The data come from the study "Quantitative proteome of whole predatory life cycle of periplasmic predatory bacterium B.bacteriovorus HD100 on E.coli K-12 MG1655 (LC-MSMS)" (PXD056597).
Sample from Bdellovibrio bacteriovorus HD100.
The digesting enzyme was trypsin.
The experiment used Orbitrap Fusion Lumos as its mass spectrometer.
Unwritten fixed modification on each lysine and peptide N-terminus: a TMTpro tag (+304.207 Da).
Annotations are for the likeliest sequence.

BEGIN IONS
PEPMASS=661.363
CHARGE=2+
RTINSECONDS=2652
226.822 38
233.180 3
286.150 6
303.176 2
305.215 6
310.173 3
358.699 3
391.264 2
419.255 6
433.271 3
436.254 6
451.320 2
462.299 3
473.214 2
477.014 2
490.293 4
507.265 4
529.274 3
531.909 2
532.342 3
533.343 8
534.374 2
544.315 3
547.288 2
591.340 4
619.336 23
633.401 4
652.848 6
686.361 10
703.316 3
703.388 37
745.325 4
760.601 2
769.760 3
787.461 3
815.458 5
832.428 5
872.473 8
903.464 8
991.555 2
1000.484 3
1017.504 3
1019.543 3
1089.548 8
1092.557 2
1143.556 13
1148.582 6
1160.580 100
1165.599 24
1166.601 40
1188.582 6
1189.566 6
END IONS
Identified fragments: 303.176 [y2]; 507.265 [y4]; 703.388 [y6]; 832.428 [y7]; 903.464 [y8]; 419.255 [b1]; 490.293 [b2]; 619.336 [b3]; 815.458 [b5]; 872.473 [b6]; 1019.543 [b7]; 286.150 [y2-17]; 686.361 [y6-17]; 391.264 [a1]; 462.299 [a2]; 591.340 [a3]; 787.461 [a5]; 991.555 [a7]; 652.848 [precursor-17^2]; 529.274 [int. PVGFQ]; 305.215 [whole tag]
ID: NAEPVGFQR [0.99]
Formula: C52[13C]7H93N15[15N]2O17
Theoretical neutral mass: 1320.7111 Da
Bond coverage: 6 of 8
Neutral mass: 1320.711 Da